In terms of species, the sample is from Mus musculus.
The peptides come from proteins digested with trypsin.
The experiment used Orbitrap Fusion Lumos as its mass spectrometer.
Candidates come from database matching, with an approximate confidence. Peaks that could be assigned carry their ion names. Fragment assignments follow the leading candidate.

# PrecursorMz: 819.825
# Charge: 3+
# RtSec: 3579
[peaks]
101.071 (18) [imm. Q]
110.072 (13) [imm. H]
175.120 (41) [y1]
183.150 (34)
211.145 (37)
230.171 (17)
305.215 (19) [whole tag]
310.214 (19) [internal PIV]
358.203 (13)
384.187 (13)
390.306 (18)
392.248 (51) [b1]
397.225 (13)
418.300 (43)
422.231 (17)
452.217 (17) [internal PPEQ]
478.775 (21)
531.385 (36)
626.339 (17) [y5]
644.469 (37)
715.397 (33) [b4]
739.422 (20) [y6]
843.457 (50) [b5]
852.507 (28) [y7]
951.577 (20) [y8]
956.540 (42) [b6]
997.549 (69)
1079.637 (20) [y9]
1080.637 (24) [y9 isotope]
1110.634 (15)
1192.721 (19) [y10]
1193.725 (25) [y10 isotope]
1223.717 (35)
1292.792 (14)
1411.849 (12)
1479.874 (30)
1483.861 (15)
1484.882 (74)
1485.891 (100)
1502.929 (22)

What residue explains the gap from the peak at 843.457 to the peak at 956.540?
The gap equals 113.083 and corresponds to leucine or isoleucine (L/I), which has a residue mass of 113.084.

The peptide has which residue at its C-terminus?
R = arginine.

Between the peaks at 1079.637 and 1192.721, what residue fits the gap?
The step is 113.084; leucine or isoleucine (L/I) has residue mass 113.084 and matches it.

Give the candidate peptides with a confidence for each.
(+304.21)-SPPEQLPIVLQVLLSQVHR, probability 99%

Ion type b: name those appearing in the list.
b1, b4, b5 and b6.

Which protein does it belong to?
Regulatory-associated protein of mTOR (Rptor, Q8K4Q0), residues 428 to 446.

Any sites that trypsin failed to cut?
There are none.